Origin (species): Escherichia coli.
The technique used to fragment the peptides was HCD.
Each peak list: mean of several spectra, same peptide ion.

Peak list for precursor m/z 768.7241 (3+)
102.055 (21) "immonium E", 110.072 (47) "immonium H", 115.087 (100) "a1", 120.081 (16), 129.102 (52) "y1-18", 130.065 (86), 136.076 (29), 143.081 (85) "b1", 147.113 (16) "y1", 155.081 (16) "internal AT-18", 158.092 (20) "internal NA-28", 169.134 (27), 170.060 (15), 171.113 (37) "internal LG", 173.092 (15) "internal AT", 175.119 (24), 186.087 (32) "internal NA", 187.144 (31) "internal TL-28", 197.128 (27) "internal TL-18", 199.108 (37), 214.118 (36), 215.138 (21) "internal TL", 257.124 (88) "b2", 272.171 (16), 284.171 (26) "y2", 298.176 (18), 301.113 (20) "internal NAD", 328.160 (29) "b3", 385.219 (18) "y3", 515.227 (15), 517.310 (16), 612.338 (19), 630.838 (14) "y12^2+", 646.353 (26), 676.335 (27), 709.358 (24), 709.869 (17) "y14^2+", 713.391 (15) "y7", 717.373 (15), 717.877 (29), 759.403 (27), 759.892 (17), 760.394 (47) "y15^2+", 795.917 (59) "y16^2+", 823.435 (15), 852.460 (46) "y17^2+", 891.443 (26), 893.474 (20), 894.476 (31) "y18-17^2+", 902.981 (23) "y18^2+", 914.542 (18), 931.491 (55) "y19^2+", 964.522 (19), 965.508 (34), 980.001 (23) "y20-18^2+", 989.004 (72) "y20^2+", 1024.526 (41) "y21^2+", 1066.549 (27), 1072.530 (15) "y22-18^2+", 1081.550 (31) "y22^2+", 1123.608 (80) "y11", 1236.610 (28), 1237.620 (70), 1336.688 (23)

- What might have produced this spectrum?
  (carb)-VNADGTLATTGHPEALGSALTHK (99%)